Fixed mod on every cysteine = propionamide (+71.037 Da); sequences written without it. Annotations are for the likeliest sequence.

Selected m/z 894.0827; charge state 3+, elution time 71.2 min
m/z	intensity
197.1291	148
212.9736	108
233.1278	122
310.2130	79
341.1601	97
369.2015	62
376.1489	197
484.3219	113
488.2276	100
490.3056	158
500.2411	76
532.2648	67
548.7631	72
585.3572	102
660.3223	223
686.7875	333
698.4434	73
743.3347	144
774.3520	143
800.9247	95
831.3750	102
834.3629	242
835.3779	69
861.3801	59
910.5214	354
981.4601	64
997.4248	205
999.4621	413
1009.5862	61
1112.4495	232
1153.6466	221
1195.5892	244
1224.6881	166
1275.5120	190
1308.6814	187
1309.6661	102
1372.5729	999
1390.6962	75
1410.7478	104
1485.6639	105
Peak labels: internal PV at 197.1291, internal PVL at 310.2130, b3 at 341.1601, y3 at 369.2015, internal PYD at 376.1489, b4 at 488.2276, y4 at 532.2648, y6 at 660.3223, y11²⁺ at 686.7875, y12²⁺ at 743.3347, b7 at 774.3520, b8 at 831.3750, y7 at 834.3629, b10-H2O at 981.4601, y8 at 997.4248, b10 at 999.4621, y9 at 1112.4495, b12 at 1195.5892, y10 at 1275.5120, b13 at 1308.6814, y11 at 1372.5729, y12 at 1485.6639
Best candidate: PGWFSAQGPAPVLPYDYCGAYGHR
Confidence: 99%
Other possibilities: none
Mods: only the fixed ones
Precursor mass error: -2.5 ppm
Share of listed intensity explained: 68%
Organism: Bos taurus
Observed mass: 2679.226 Da
Order taken from the database: P1-W3, S5-Q7, P9-A10, P11-V12, G19-A20, G22-R24

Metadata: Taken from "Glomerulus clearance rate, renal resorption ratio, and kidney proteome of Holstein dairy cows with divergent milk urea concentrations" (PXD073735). Source organism: Bos taurus. The sample was digested using trypsin. Measured on Q Exactive HF.